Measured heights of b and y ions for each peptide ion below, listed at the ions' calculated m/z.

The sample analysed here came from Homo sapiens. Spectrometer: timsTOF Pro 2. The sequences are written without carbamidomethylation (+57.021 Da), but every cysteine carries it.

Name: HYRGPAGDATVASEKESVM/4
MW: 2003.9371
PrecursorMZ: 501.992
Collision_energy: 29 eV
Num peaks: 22
341.675 451 b6++
427.699 770 b8++
463.217 700 b9++
513.741 798 b10++
514.252 999 b4
540.766 971 y10++
563.275 479 b11++
593.296 368 y5
598.794 895 b12++
633.798 278 y12++
642.310 257 b13++
682.342 430 b6
706.831 465 b14++
722.339 381 y6
739.363 326 b7
746.353 194 y15++
809.371 236 y7
854.390 347 b8
880.408 347 y8
925.427 257 b9
1026.475 250 b10
1125.544 291 b11

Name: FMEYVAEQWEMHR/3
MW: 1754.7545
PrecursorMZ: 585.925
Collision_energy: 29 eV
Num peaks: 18
312.178 797 y2
443.218 510 y3
508.224 638 y7++
571.222 531 b4
572.261 701 y4
593.277 330 y9++
670.291 531 b5
674.809 680 y10++
739.330 553 y11++
741.328 436 b6
758.340 999 y5
804.850 414 y12++
870.370 478 b7
886.399 500 y6
1015.441 893 y7
1086.479 457 y8
1185.547 287 y9
1348.610 478 y10

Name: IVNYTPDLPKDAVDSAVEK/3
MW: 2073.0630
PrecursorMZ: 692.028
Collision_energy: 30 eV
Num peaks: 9
327.203 620 b3
533.293 267 y5
742.386 560 y14++
792.909 620 y15++
874.441 534 y16++
931.463 500 y17++
933.452 456 y9
980.997 844 y18++
1158.600 999 y11

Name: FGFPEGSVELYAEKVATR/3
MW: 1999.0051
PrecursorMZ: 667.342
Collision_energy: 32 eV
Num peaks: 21
205.097 300 b2
347.204 166 y3
352.166 183 b3
446.272 275 y4
574.367 312 y5
578.261 155 b5
590.322 183 y10++
639.856 215 y11++
683.372 303 y12++
703.410 166 y6
711.883 381 y13++
722.314 143 b7
774.447 246 y7
776.404 366 y14++
824.931 999 y15++
926.976 278 y17++
937.510 186 y8
1050.594 69 y9
1179.637 60 y10
1278.705 117 y11
1422.759 29 y13

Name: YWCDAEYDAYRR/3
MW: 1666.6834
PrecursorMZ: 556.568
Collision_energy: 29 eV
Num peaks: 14
283.164 96 y4++
350.150 107 b2
422.209 203 y6++
486.730 161 y7++
522.249 173 y8++
565.320 94 y4
579.762 254 y9++
625.208 32 b4
659.778 999 y10++
680.347 65 y5
752.817 181 y11++
843.411 87 y6
1043.490 84 y8
1158.517 75 y9

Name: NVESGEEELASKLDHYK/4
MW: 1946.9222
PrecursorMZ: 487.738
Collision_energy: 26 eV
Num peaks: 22
310.176 295 y2
338.177 398 y5++
343.161 127 b3
430.193 139 b4
445.740 382 y7++
447.235 103 y3
481.259 470 y8++
487.215 143 b5
537.801 259 y9++
562.262 290 y4
602.322 693 y10++
637.299 482 b12++
666.843 255 y11++
675.346 999 y5
731.365 263 y12++
745.300 203 b7
759.875 191 y13++
803.391 215 y14++
803.441 191 y6
890.473 247 y7
961.510 382 y8
1074.594 183 y9